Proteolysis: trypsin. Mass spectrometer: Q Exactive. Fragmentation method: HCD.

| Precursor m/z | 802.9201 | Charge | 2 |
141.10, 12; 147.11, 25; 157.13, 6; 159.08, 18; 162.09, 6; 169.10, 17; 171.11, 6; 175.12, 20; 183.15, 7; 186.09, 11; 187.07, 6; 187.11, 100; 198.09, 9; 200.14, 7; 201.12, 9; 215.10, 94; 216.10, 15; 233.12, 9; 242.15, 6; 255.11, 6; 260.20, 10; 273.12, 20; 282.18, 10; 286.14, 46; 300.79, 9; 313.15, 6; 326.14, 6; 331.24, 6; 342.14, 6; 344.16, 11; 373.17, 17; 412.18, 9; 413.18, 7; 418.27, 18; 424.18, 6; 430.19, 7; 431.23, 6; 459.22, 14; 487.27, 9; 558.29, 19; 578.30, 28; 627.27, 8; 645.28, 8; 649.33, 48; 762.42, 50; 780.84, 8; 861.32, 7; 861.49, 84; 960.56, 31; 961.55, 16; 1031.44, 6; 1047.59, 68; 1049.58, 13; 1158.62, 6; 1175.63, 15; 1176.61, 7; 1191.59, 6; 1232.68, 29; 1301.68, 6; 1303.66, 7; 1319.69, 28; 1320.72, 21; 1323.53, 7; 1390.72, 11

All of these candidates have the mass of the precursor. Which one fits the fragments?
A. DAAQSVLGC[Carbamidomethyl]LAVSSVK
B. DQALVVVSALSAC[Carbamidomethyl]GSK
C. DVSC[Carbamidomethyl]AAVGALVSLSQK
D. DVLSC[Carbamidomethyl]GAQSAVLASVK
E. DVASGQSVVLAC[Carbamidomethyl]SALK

E

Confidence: very high, 99%
Peak labels:
a2 187.11
b2 215.10
y8 861.49
y10 1047.59
y7 762.42
y6 649.33
b3 286.14
y9 960.56
y12 1232.68
y13 1319.69
y5 578.30
y1 147.11
internal SGQ 273.12
internal AS 159.08
y4 418.27
b4 373.17
y11 1175.63
internal GQ 186.09
y14 1390.72
internal ASGQ 344.16
y2 260.20
b5-H2O 412.18
b7-H2O 627.27
b7 645.28
b5 430.19
internal VA 171.11
y11-NH3 1158.62
internal SGQ-H2O 255.11
y13-H2O 1301.68
y3 331.24